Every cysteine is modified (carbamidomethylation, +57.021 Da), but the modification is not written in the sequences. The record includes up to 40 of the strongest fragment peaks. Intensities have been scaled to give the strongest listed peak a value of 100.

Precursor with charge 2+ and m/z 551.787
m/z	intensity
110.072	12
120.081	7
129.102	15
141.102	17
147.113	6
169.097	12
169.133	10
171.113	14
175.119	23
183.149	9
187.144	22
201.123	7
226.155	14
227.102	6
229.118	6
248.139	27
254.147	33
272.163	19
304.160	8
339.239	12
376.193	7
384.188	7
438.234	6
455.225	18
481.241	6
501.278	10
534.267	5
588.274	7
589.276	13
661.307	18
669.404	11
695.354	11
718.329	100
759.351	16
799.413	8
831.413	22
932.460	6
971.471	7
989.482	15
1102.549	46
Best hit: LGTIGCTQPR (prob. 99%)
PTMs: only the fixed ones
Monoisotopic mass: 1101.5601 Da
Bonds covered: 7 of 9
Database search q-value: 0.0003
Labelled peaks: 171.113 -> b2, 175.119 -> y1, 254.147 -> b3-H2O, 272.163 -> b3, 501.278 -> y4, 661.307 -> y5, 718.329 -> y6, 932.460 -> y8, 971.471 -> y9-H2O, 989.482 -> y9

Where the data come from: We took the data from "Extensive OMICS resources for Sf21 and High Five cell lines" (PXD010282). Species listed for the study: Spodoptera frugiperda and Trichoplusia ni. Proteins were digested with trypsin. These are deconvoluted peaks, so an ion of higher charge, the precursor included, can appear at its 1+ m/z.